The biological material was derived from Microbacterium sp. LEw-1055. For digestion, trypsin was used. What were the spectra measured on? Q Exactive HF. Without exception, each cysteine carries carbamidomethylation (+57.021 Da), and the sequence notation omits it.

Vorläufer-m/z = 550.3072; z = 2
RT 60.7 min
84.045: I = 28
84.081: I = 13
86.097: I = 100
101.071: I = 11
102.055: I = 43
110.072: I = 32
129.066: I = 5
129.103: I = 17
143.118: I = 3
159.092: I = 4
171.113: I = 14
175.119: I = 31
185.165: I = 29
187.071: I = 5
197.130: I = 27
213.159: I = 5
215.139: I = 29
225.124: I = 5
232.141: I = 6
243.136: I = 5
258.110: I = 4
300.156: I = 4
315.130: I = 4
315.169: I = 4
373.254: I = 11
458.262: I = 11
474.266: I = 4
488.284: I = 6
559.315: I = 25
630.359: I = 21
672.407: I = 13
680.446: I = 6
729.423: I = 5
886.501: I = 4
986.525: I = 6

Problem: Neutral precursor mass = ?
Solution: Computed: 1098.600 Da. Method: (m/z − 1.00728) × 2.

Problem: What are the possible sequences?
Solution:
1) LGEQLADVVR	very high, 99%

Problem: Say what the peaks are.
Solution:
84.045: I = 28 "imm(E-H2O)"
84.081: I = 13 "?"
86.097: I = 100 "imm(L/I)"
101.071: I = 11 "imm(Q)"
102.055: I = 43 "imm(E)"
110.072: I = 32 "?"
129.066: I = 5 "?"
129.103: I = 17 "?"
143.118: I = 3 "a2"
159.092: I = 4 "?"
171.113: I = 14 "b2"
175.119: I = 31 "y1"
185.165: I = 29 "?"
187.071: I = 5 "?"
197.130: I = 27 "?"
213.159: I = 5 "?"
215.139: I = 29 "?"
225.124: I = 5 "?"
232.141: I = 6 "?"
243.136: I = 5 "?"
258.110: I = 4 "?"
300.156: I = 4 "b3"
315.130: I = 4 "int(GEQ)"
315.169: I = 4 "?"
373.254: I = 11 "y3"
458.262: I = 11 "?"
474.266: I = 4 "?"
488.284: I = 6 "y4"
559.315: I = 25 "y5"
630.359: I = 21 "?"
672.407: I = 13 "y6"
680.446: I = 6 "?"
729.423: I = 5 "?"
886.501: I = 4 "?"
986.525: I = 6 "y9"

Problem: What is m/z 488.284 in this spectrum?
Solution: The peak at m/z 488.284 belongs to y4, i.e. the last 4 residues (DVVR), charge 1+.

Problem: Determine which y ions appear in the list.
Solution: y1, y3, y4, y5, y6 and y9.

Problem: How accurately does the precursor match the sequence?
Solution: The error is -3.2 ppm relative to the theoretical m/z of 550.3089.